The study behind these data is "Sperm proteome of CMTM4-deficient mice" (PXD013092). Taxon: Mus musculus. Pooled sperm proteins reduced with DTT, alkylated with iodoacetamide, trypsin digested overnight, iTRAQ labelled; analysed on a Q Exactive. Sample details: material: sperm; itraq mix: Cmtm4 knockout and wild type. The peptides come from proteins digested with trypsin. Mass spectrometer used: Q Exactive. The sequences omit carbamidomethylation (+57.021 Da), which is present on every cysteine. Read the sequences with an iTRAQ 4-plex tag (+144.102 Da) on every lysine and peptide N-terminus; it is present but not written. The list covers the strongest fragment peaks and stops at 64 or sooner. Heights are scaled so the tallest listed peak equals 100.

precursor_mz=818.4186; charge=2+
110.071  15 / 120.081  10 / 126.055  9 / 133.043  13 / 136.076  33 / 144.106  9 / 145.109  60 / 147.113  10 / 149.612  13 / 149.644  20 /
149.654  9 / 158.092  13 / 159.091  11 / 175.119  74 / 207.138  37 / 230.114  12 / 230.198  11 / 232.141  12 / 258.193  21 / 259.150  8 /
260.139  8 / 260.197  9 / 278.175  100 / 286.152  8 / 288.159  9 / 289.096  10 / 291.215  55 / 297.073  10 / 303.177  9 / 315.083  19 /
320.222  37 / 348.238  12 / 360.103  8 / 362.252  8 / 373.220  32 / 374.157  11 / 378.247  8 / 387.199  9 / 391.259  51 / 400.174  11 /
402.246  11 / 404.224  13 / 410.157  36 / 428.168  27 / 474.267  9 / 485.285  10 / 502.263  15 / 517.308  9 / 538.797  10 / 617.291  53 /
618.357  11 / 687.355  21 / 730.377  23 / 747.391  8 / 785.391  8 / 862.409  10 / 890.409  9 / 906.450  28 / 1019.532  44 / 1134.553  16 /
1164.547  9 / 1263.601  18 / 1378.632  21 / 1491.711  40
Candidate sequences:
  LDEDLCQTLTQR	highly likely, 90%
Mods: only the fixed ones
Calculated monoisotopic mass: 1634.8056 Da
Mass error: +10.4 ppm
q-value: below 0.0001
From protein: Speriolin (Spatc1, Q148B6)
Protein positions: 381-392
Observed mass: 1634.823 Da
Order taken from the database: none
Peak annotations:
imm. C(cam)	133.043
cleaved tag	145.109
y1-NH3	158.092
y1	175.119
a1	230.198
b1	258.193
y2-NH3	286.152
y2	303.177
internal-DED	360.103
b2	373.220
y3-NH3	387.199
y3	404.224
a3	474.267
b3	502.263
y4	517.308
b4	617.291
y5	618.357
b5	730.377
a6	862.409
b6	890.409
y7	906.450
y8	1019.532
y9	1134.553
y10	1263.601
y11	1378.632